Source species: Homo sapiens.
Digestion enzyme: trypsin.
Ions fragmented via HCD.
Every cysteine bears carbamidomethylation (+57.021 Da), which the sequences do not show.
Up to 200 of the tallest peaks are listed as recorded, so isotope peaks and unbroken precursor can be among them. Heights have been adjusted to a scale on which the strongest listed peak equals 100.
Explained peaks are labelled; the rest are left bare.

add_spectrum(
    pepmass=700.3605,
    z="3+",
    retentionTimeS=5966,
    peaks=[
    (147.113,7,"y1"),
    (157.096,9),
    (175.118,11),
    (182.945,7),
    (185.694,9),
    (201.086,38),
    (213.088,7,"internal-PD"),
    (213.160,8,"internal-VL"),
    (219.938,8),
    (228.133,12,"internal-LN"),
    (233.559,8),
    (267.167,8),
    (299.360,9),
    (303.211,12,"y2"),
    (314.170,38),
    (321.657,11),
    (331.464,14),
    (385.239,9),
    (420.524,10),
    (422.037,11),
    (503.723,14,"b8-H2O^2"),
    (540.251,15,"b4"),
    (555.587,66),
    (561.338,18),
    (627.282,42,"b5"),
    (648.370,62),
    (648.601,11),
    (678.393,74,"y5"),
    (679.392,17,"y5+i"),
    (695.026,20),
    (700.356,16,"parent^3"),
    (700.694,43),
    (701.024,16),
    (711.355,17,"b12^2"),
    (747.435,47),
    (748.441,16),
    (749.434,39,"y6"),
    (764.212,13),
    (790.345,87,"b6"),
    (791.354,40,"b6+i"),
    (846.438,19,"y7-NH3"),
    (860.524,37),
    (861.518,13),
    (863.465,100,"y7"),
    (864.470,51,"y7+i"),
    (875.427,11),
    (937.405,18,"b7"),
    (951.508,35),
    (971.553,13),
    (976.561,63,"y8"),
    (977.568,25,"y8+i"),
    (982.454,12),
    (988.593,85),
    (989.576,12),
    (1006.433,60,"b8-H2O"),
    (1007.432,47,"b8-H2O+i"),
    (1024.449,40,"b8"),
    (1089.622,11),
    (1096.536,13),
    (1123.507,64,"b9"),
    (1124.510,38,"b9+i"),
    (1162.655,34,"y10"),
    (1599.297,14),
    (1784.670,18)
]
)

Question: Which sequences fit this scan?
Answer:
  (+43.01)-RQPDSYFSVLNAFIDRK: 99%

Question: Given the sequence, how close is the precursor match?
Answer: With a calculated m/z of 700.3605, the error comes to 0.0 ppm.

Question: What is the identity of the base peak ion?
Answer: m/z 863.465 is y7: the last 7 residues (NAFIDRK), charge 1+.

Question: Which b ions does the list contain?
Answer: b4, b5, b6, b7, b8, b9 and b12.